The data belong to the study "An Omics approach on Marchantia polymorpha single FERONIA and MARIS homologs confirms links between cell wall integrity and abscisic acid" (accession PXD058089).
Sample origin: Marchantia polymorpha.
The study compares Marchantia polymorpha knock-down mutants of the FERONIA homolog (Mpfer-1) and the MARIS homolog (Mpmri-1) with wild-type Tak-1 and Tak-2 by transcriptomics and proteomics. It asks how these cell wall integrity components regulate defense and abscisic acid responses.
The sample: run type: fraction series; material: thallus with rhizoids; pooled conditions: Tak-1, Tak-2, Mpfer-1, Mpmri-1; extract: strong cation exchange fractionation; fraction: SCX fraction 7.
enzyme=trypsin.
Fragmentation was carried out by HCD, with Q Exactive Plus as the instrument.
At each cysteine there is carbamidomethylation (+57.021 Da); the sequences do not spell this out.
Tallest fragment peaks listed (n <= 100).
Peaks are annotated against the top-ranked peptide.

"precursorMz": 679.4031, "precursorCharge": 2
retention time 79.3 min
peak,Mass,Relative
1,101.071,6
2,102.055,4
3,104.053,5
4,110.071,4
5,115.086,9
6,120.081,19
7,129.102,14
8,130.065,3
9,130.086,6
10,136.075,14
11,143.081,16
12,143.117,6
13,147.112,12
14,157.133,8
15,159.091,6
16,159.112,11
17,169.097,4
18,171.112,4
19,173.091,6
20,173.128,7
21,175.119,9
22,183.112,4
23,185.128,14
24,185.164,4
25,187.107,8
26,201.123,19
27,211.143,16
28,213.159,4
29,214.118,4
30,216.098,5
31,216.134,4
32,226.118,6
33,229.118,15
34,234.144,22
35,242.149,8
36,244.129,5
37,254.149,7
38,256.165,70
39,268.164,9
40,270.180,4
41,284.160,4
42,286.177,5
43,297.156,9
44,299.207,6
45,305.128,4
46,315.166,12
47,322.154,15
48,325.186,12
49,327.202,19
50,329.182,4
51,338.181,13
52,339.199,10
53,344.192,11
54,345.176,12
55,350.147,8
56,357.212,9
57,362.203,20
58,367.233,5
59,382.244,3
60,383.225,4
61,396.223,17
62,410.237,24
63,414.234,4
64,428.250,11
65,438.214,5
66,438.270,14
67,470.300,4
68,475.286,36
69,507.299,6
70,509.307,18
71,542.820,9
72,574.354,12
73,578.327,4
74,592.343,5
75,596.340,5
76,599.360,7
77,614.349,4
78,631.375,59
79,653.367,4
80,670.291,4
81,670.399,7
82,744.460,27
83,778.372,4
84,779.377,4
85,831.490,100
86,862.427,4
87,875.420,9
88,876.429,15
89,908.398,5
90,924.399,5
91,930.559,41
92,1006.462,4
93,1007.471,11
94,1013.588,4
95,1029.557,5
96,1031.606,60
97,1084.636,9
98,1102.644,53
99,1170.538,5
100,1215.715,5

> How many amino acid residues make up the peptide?
14 residues.

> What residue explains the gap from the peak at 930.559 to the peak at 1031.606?
Observed difference: 101.047. Matching residue: threonine (T). Residue mass: 101.048.

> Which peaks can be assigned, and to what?
immonium Q 101.07 | a2 115.09 | y1-H2O 129.10 | y1-NH3 130.09 | b2 143.08 | LG-CO internal 143.12 | y1 147.11 | AI-CO internal 157.13 | VS-CO internal 159.11 | VS-H2O internal 169.10 | LG internal 171.11 | AT internal 173.09 | TV-CO internal 173.13 | TV-H2O internal 183.11 | AI internal 185.13 | VL-CO internal 185.16 | VS internal 187.11 | TV internal 201.12 | VL internal 213.16 | QS internal 216.10 | y2-H2O 216.13 | y2 234.14 | LQ internal 242.15 | b3 256.17 | IAT-H2O internal 268.16 | LGV internal 270.18 | IAT internal 286.18 | a4 299.21 | b4 327.20 | LQS internal 329.18 | y3-H2O 344.19 | y3-NH3 345.18 | AIAT internal 357.21 | y3 362.20 | b5-H2O 410.24 | b5 428.25 | y4 475.29 | y10-H2O 2+ 507.30 | b6-H2O 509.31 | y11-H2O 2+ 542.82 | y5 574.35 | b7-H2O 596.34 | y12-H2O 2+ 599.36 | b7 614.35 | y6 631.38 | precursor-H2O 2+ 670.40 | y7 744.46 | y8 831.49 | y9 930.56 | y10-H2O 1013.59 | y10 1031.61 | y11-H2O 1084.64 | y11 1102.64

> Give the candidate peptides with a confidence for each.
1) AAIATVSLGVLQSK, probability 99%

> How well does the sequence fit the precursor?
m/z (calc) = 679.4061; error = -4.4 ppm.

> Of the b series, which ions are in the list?
b2, b3, b4, b5 and b7.

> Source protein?
Amine oxidase domain-containing protein (AXG93_1988s1270, A0A176VX22), residues 272 to 285 (other genes whose proteins hold it: 1).